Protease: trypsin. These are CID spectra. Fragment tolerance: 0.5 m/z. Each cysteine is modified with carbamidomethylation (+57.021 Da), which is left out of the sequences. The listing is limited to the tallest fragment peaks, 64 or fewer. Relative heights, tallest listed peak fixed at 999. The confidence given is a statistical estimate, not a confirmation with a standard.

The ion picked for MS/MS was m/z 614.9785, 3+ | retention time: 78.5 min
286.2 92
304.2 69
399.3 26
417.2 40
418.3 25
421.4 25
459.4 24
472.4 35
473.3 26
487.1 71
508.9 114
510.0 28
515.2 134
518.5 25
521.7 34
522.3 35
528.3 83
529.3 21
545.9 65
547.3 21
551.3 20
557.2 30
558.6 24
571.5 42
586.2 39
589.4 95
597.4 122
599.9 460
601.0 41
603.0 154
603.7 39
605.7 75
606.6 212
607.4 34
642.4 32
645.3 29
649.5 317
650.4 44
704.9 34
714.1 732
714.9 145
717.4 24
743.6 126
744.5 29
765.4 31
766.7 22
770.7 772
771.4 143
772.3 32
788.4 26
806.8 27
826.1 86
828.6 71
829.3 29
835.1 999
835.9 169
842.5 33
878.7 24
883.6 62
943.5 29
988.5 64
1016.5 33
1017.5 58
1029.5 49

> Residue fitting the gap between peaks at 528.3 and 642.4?
Difference 114.1, in line with asparagine (N) (residue mass 114.0).

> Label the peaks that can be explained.
528.3 y4; 642.4 y5 +N; 842.5 y7 +AE; 943.5 y8 +T; 472.4 y8^2; 571.5 y10^2 +VV; 599.9 y11^2 +G; 649.5 y12^2 +V; 714.1 y13^2 +E; 770.7 y14^2 +I; 835.1 y15^2 +E; 304.2 b3 +SSE; 417.2 b4 +I; 645.3 b6 +EV; 826.1 y15-H2O^2; 286.2 b3-H2O; 529.3 y4 13C

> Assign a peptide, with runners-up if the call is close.
SSEIEVGVVTAENPHFK
Confidence in the match: 0.99

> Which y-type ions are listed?
y4, y5, y7, y8, y10, y11, y12, y13, y14 and y15.